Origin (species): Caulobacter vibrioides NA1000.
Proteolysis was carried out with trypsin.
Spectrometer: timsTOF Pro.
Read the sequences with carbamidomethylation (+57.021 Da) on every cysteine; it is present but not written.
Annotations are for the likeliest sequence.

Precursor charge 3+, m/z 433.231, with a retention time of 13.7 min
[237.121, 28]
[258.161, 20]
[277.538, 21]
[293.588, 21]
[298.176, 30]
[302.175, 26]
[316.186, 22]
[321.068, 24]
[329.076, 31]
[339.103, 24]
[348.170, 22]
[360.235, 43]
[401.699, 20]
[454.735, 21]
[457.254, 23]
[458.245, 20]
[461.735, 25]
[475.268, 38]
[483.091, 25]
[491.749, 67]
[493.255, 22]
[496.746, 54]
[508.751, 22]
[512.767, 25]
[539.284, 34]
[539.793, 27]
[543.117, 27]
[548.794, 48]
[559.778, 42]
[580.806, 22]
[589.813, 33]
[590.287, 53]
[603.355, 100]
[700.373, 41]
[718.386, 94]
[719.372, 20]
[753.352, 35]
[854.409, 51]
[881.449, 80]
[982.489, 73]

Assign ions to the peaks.
360.235 = y_3 +GRK, 475.268 = y_4 +D, 603.355 = y_5 +K, 718.386 = y_6 +D, 881.449 = y_7 +Y, 982.489 = y_8 +T, 491.749 = y_8++, 316.186 = b_3 +TTL, 457.254 = y_4-H2O, 458.245 = y_4-NH3, 700.373 = y_6-H2O, 539.284 = y_9-H2O++, 589.813 = y_10-H2O++, 298.176 = b_3-H2O

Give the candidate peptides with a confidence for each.
1. TTLTYDKDGRK (confidence 0.99)

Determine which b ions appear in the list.
b3.

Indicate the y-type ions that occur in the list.
y3, y4, y5, y6, y7 and y8.

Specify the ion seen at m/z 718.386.
The signal at m/z 718.386 is annotated y_6: the last 6 residues (DKDGRK), charge 1+.

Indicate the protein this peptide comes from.
AcrR-family transcriptional regulator (CCNA_03453, A0A0H3CD48), residues 173 to 183.